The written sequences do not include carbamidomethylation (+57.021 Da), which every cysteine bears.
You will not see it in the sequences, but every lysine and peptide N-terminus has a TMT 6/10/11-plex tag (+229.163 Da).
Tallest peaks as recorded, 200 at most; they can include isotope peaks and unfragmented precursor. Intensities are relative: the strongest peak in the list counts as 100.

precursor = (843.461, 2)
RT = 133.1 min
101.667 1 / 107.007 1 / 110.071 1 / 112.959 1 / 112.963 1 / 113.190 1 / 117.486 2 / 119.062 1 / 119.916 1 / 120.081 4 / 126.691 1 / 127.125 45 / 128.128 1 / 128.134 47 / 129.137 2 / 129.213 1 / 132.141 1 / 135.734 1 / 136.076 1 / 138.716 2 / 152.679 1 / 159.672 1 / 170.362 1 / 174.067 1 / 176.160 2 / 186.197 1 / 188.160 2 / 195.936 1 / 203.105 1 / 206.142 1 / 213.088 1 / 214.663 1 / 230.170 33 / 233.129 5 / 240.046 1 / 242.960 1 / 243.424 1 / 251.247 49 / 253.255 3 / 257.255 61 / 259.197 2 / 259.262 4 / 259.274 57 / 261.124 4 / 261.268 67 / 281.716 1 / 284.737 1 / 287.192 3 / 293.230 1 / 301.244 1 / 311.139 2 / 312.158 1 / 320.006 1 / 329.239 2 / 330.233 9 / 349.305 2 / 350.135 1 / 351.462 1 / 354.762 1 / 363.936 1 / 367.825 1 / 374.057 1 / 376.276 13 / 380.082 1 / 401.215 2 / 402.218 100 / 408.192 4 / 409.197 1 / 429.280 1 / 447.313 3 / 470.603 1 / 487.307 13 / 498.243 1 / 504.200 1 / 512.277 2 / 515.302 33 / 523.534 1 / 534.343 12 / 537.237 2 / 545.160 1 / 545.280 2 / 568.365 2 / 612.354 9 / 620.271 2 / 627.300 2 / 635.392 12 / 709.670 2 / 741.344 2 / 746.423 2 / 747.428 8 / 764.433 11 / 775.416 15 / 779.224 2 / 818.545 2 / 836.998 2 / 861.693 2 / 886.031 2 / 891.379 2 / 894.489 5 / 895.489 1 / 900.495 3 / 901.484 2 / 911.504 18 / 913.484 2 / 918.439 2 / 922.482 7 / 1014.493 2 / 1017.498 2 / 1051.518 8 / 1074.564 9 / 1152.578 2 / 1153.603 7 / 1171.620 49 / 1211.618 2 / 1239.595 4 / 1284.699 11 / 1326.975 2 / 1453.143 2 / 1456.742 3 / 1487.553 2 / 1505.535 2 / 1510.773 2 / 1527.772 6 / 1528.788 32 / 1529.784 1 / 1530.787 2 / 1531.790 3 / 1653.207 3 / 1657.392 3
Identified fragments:
immonium F: 120.081
tag reporter: 127.125
tag reporter: 128.128
tag reporter: 128.134
tag reporter: 129.137
immonium Y: 136.076
intact tag: 230.170
internal PY-CO: 233.129
a1: 259.197
internal PY: 261.124
b1: 287.192
internal YF: 311.139
y1: 376.276
b2: 402.218
internal PYF: 408.192
internal PYF isotope: 409.197
y2: 447.313
a3: 487.307
b3: 515.302
y3: 534.343
internal PYFE: 537.237
b4: 612.354
y4: 635.392
y5-H2O: 746.423
a5: 747.428
y5: 764.433
b5: 775.416
a6: 894.489
a6 isotope: 895.489
y6: 911.504
b6: 922.482
b7: 1051.518
y7: 1074.564
b8: 1152.578
y8-H2O: 1153.603
y8: 1171.620
a9: 1211.618
b9: 1239.595
y9: 1284.699
Best match: GDIPYFETSAK (prob. 99%)
Modified residues: only the fixed ones
Formula: C72[13C]8H122N14[15N]2O23
Calculated monoisotopic mass: 1684.9078 Da
Explained intensity: 55%
Backbone bonds with an ion: 10 of 10
Stretches of unproven order: none

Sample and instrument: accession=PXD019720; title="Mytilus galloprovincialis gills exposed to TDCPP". The sample comes from Mytilus galloprovincialis. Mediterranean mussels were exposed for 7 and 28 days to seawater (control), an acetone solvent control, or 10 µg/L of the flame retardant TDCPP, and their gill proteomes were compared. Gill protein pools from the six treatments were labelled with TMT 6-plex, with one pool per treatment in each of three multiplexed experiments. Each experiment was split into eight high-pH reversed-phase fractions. Recorded for this sample: run type: fraction series; material: gills; mixed conditions: control, solvent control (acetone) and TDCPP 10 µg/L at 7 and 28 days; extract: high pH reversed-phase peptide fraction; fraction: fraction 4. Enzyme: trypsin. Tandem mass spectra were obtained on LTQ Orbitrap Elite.